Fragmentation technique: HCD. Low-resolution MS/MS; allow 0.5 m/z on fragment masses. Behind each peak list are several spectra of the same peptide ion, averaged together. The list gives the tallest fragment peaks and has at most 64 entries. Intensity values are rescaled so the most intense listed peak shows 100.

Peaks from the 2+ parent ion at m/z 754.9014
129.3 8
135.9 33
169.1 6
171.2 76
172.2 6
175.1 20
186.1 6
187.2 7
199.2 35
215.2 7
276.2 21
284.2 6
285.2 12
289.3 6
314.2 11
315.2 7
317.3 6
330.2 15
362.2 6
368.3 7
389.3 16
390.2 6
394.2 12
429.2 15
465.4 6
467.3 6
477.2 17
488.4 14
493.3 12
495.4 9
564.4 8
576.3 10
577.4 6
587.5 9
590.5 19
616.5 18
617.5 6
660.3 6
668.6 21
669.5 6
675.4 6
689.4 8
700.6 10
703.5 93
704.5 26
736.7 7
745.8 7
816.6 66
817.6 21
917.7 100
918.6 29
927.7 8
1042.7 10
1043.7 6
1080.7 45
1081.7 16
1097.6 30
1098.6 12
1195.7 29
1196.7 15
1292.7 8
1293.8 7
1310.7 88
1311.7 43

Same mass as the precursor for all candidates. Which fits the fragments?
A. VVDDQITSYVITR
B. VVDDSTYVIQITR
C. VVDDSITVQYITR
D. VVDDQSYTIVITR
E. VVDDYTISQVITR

It is E, VVDDYTISQVITR. Matched fragment ions of the b and y series: 11 for A, 10 for B, 10 for C, 11 for D and 14 for E.

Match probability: 99%
Marked peaks: {"175.1": "y1", "276.2": "y2", "389.3": "y3", "488.4": "y4", "616.5": "y5", "703.5": "y6", "816.6": "y7", "917.7": "y8", "1080.7": "y9", "1195.7": "y10", "1310.7": "y11", "199.2": "b2", "314.2": "b3", "429.2": "b4", "1292.7": "y11-H2O", "675.4": "b6-H2O", "171.2": "a2", "564.4": "a5", "617.5": "y5 13C", "704.5": "y6 13C", "817.6": "y7 13C", "918.6": "y8 13C", "1081.7": "y9 13C", "1196.7": "y10 13C", "1311.7": "y11 13C"}